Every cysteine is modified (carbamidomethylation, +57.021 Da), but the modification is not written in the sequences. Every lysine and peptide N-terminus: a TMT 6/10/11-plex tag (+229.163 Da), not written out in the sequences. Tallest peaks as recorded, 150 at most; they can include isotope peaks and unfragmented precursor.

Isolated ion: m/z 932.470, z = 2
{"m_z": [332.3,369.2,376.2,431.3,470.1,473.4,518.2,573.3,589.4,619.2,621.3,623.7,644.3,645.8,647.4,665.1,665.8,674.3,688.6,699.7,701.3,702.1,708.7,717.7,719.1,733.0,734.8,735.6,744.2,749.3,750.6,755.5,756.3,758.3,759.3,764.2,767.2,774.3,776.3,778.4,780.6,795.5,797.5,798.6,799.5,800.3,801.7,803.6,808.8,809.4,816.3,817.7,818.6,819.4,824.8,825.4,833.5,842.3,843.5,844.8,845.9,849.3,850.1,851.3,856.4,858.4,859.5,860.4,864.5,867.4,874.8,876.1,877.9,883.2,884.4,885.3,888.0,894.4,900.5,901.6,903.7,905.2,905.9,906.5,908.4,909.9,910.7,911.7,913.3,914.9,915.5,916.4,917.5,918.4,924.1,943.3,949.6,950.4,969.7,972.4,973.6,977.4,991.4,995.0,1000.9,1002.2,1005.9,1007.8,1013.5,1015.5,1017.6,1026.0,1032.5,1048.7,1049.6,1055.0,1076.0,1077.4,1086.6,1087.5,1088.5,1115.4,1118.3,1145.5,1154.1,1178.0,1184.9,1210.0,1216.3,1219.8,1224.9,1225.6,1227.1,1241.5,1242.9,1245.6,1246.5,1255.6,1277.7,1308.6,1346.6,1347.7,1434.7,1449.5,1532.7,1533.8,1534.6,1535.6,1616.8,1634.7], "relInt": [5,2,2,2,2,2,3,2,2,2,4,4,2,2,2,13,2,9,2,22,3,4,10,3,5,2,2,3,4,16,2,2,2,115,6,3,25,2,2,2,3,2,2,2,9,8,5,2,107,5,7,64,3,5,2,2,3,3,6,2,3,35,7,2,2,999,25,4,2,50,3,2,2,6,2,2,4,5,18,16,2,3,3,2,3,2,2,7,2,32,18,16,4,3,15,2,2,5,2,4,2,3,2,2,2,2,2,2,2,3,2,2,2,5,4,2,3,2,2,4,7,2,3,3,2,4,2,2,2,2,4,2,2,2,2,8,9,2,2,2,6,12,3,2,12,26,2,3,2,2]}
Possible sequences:
* VQDDEVGDGTTSVTVL (60%)
Assigned peaks: none made

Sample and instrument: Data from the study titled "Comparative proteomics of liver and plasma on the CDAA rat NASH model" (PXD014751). The sample was taken from Rattus norvegicus. The sample: strain: Han Wistar (RjHan:WI); time: 12 weeks on diet; diet: CDAA and CSAA animals mixed in one TMT plex. Proteolysis: trypsin. Mass spectrometer Orbitrap Fusion Lumos, fragmentation CID. Low-resolution MS/MS; allow 0.5 m/z on fragment masses.